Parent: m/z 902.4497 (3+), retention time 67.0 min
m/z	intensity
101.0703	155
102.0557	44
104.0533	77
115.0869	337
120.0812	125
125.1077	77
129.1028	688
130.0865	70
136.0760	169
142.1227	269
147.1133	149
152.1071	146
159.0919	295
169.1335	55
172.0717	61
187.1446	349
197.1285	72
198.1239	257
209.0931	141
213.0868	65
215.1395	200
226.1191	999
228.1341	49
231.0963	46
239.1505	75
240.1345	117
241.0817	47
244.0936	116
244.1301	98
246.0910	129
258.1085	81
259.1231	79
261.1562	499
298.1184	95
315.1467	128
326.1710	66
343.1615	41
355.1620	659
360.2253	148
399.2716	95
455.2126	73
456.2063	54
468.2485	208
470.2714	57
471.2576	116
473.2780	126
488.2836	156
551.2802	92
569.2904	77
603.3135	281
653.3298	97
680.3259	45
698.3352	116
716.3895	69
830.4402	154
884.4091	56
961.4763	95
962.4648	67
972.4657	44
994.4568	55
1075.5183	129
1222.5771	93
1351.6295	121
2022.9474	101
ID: LTPQELTEWQKEFNMNIDQVNK
Reliability: confident
Modifications: none
Formula: C119H185N31O39S
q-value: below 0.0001
Stretches of unproven order: L1-T2, P3-E5, L6-K11
Labelled peaks: 101.0703: immonium Q | 102.0557: immonium E | 104.0533: immonium M | 120.0812: immonium F | 129.1028: y1-18 | 130.0865: y1-17 | 147.1133: y1 | 159.0919: immonium W | 187.1446: a2 | 197.1285: b2-18 | 215.1395: b2 | 244.1301: y2-17 | 261.1562: y2 | 343.1615: NID internal | 355.1620: PQE internal | 360.2253: y3 | 456.2063: TPQE internal | 468.2485: PQEL internal | 470.2714: y4-18 | 471.2576: y4-17 | 488.2836: y4 | 551.2802: b5-18 | 569.2904: b5 | 603.3135: y5 | 698.3352: PQELTE internal | 716.3895: y6 | 830.4402: y7 | 961.4763: y8 | 1075.5183: y9 | 1222.5771: y10 | 1351.6295: y11

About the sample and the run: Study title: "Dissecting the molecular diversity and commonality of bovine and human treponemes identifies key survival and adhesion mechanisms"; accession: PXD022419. Experimental condition: material: cell pellet. Cleaved with trypsin. Instrument | Q Exactive.